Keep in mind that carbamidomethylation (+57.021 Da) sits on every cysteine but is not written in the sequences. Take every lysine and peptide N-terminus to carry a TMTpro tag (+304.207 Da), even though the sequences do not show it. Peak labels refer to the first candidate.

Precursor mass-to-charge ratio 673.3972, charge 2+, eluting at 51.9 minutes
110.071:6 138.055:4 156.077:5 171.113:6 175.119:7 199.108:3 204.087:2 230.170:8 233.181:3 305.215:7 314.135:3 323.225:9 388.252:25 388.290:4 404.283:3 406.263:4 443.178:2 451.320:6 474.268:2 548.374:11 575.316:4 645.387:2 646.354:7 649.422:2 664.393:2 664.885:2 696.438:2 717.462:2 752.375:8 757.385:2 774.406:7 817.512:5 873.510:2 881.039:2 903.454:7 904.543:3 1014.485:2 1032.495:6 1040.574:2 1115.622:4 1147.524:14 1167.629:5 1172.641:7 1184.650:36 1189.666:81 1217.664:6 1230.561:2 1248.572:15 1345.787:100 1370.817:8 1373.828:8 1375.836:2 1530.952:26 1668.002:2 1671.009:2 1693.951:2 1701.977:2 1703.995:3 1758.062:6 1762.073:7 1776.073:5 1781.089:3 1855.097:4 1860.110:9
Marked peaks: y1 +R = 175.119; b6 = 873.510; b8-H2O = 1040.574; precursor-H2O++ = 664.393; precursor-NH3++ = 664.885; precursor = 1345.787; intact tag = 305.215
Assignment: GLQNGVQGLR
Assignment confidence: 0.60
Close rivals: anything else, 0.40
Neutral mass: 1344.780 Da

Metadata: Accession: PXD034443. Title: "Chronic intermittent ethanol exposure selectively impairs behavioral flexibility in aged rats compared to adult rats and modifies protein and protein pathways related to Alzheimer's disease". Sample: Rattus norvegicus. Conditions of this sample: material: hippocampus; time: young adult (8 weeks old at start); tmt mix: ethanol gavage and water gavage rats; fraction: 4. Peptides were produced with trypsin as the protease. Instrument | Q Exactive HF.